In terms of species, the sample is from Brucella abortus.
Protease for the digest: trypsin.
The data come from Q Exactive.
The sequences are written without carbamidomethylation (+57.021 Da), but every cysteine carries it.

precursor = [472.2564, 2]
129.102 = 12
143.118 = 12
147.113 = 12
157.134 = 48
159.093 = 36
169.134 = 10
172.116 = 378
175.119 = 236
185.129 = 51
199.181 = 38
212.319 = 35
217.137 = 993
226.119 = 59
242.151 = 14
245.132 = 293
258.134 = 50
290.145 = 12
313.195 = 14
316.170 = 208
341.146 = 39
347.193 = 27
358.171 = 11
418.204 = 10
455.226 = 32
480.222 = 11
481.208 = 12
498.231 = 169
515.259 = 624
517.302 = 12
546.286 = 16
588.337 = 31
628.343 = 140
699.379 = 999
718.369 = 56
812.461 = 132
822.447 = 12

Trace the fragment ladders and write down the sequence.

The precursor at m/z 472.2564, charge 2+, has a neutral mass of 942.498 Da.

Stepping through the y ions from the C-terminus, beginning from water plus a proton (19.018):
y1 175.119: +156.101 = R
y2 290.145: +115.026 = D
y3 418.204: +128.059 = Q
y4 515.259: +97.055 = P
y5 628.343: +113.084 = L/I
y6 699.379: +71.036 = A
y7 812.461: +113.082 = L/I
What is left from the last y ion to MH+: 131.04 = M

Reading the b ions from the N-terminus, with a proton (1.007) as the start:
b2 245.132: +244.125 = a gap consistent with F + P, or L/I + M
b3 316.170: +71.038 = A

The peptide in the match is MIALPQDR, at 942.496 Da by calculation. Note that the steps do not separate L from I.

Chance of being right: 0.99
Fragment annotation:
157.13,int(IA-CO)
175.12,y1
185.13,int(IA)
217.14,a2
226.12,int(PQ)
245.13,b2
258.13,y4++
290.15,y2
316.17,b3
341.15,int(PQD)
418.20,y3
498.23,y4-NH3
515.26,y4
628.34,y5
699.38,y6
812.46,y7